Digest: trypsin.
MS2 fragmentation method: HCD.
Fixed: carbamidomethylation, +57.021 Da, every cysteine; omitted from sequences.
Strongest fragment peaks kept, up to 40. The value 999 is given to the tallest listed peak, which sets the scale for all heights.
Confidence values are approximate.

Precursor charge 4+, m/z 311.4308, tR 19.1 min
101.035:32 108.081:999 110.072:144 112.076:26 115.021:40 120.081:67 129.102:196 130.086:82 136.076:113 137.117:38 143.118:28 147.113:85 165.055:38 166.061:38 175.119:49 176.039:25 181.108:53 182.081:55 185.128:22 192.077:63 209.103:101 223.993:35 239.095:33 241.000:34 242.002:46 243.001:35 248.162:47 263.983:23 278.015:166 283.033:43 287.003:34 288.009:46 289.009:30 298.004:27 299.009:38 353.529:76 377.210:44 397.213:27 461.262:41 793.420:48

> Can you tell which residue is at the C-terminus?
It is lysine (K).

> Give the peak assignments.
147.11 y(1)+ +K | 248.16 y(2)+ +T | 793.42 y(6)+ | 397.21 y(6)++ | 461.26 y(7)++ +K | 353.53 y(8)+++ +H | 185.13 b(2)+ +LA | 129.10 y(1)-H2O+ | 130.09 y(1)-NH3+ | 110.07 Imm-H | 136.08 Imm-Y

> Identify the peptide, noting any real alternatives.
LAHKYRPETK
Confidence in the match: 99%

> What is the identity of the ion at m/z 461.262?
The identity of the m/z 461.262 peak is y(7)++: the last 7 residues (KYRPETK), charge 2+.

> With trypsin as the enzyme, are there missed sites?
1 found, after K4.